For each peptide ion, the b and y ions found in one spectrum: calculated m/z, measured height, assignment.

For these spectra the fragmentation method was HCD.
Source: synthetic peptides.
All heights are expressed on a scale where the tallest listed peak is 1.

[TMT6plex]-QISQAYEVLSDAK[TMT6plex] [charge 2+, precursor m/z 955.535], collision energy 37
[358.23, 1.00] (b1), [447.31, 1.00] (y2), [376.28, 0.43] (y1), [471.31, 0.39] (b2), [757.44, 0.38] (b5)
[686.40, 0.36] (b4), [1049.55, 0.36] (b7), [649.37, 0.29] (y4), [558.34, 0.28] (b3), [762.46, 0.26] (y5)
[920.50, 0.23] (b6), [1148.61, 0.19] (b8), [861.52, 0.16] (y6), [1153.63, 0.15] (y8), [562.34, 0.13] (y3)
[990.57, 0.12] (y7), [1439.76, 0.12] (y11), [1224.67, 0.10] (y9), [1463.76, 0.10] (b11), [1261.70, 0.09] (b9)
[1552.84, 0.07] (y12), [1352.73, 0.04] (y10)

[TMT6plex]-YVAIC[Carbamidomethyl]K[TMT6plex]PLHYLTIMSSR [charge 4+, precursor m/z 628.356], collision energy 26
[514.31, 1.00] (b9³⁺), [568.66, 1.00] (b10³⁺), [694.36, 0.85] (y6), [606.36, 0.83] (b11³⁺), [807.44, 0.65] (y7)
[702.43, 0.57] (b8²⁺), [597.36, 0.53] (b6²⁺), [970.50, 0.50] (y8), [770.96, 0.42] (b9²⁺), [640.04, 0.25] (b12³⁺)
[480.22, 0.22] (y4), [593.31, 0.22] (y5), [554.28, 0.16] (y9²⁺), [659.35, 0.08] (y11²⁺), [1107.56, 0.08] (y9)
[721.41, 0.07] (b14³⁺), [563.34, 0.06] (b3), [677.73, 0.06] (b13³⁺), [349.18, 0.05] (y3), [852.49, 0.05] (b10²⁺)
[175.12, 0.04] (y1), [750.42, 0.04] (b15³⁺)

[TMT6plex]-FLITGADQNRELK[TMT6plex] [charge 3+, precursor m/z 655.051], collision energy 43
[377.24, 1.00] (b1), [490.32, 0.97] (b2), [376.28, 0.67] (y1), [508.81, 0.57] (y6²⁺), [603.41, 0.45] (b3)
[489.36, 0.43] (y2), [618.40, 0.26] (y3), [761.48, 0.19] (b5), [947.54, 0.17] (b7), [704.45, 0.15] (b4)
[680.87, 0.12] (y10²⁺), [737.41, 0.12] (y11²⁺), [793.96, 0.09] (y12²⁺), [1360.74, 0.07] (y10), [630.35, 0.06] (y9²⁺)
[832.51, 0.06] (b6), [1016.60, 0.06] (y6), [1259.69, 0.06] (y9), [387.76, 0.05] (y4²⁺), [444.78, 0.05] (y5²⁺)
[566.32, 0.03] (y7²⁺), [673.37, 0.03] (b10²⁺), [601.84, 0.02] (y8²⁺), [1075.60, 0.02] (b8), [1131.63, 0.02] (y7)
[1189.64, 0.02] (b9), [1474.79, 0.02] (b11)

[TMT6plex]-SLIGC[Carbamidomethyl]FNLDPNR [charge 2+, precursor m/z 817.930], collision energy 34
[386.21, 1.00] (y3), [430.29, 0.14] (b2), [1249.64, 0.13] (b9), [317.20, 0.10] (b1), [543.37, 0.10] (b3)
[175.12, 0.09] (y1), [760.42, 0.04] (b5), [600.39, 0.03] (b4), [1021.53, 0.03] (b7), [1092.49, 0.03] (y9)
[907.49, 0.02] (b6), [501.24, 0.01] (y4), [1134.62, 0.01] (b8), [1205.57, 0.01] (y10)

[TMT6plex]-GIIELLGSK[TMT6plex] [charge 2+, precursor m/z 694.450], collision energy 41
[642.40, 1.00] (b4), [400.28, 0.69] (b2), [520.33, 0.67] (y3), [755.49, 0.57] (b5), [287.19, 0.48] (b1)
[633.41, 0.41] (y4), [513.36, 0.36] (b3), [746.50, 0.30] (y5), [868.57, 0.29] (b6), [376.28, 0.26] (y1)
[875.54, 0.23] (y6), [463.31, 0.22] (y2), [988.62, 0.21] (y7), [925.59, 0.13] (b7), [1012.62, 0.06] (b8)
[1101.71, 0.03] (y8)